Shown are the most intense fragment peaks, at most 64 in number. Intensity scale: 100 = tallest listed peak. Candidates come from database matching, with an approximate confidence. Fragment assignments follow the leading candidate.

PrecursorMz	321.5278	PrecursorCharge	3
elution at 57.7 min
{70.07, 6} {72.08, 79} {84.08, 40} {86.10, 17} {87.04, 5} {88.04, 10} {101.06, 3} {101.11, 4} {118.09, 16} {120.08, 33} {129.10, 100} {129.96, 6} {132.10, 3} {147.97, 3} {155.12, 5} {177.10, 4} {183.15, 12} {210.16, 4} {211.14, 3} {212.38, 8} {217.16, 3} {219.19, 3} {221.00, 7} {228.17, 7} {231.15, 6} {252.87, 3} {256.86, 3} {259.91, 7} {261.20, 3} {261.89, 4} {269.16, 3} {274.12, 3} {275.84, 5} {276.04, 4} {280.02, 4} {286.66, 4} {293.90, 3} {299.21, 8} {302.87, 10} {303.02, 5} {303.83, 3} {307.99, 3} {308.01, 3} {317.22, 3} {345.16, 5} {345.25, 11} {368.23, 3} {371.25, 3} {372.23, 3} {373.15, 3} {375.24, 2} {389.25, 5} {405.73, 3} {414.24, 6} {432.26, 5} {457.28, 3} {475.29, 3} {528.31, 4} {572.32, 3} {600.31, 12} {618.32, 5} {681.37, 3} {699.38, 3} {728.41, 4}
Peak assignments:
imm V	72.08
imm K-NH3	84.08
imm D	88.04
a(1)	101.11
y(1)	118.09
imm F	120.08
b(2)-H2O	210.16
b(2)-NH3	211.14
y(2)	217.16
b(2)	228.17
b(3)	299.21
y(3)	345.25
internal FKV	375.24
b(4)	414.24
internal GFKV	432.26
y(4)-NH3	475.29
b(6)-H2O	600.31
b(6)	618.32
b(7)-H2O	728.41
Best hit: KVADGFKVV (99%)
Mods: none | Molecular formula: C45H75N11O12 | Theoretical neutral mass: 961.5597 Da | Mass error: +2.0 ppm | Intensity explained: 46% | Bond coverage: 6 of 8 | Protein: GMP synthase [glutamine-hydrolyzing] (GMPS, P49915) | Position in protein: 159-167

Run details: Organism: Homo sapiens. The study examines how knocking out single genes of the HLA class I antigen processing and presentation machinery (B2M, TAP1, TAP2, TAPBP, IRF2, PDIA3, ERAP1, GANAB, SPPL3, CANX, CALR) in isogenic HAP1 cells changes the presented immunopeptidome compared with wild type cells. Three biological replicates per clone were immunoprecipitated for HLA-I peptides and measured by DDA and DIA, alongside shotgun proteomics. The sample: strain: HAP1; material: cultured cells; extract: HLA class I immunopeptides (W6/32 immunoprecipitation). Prep note: protease digestion skipped. For these measurements the instrument was Q Exactive HF and fragmentation was done by HCD.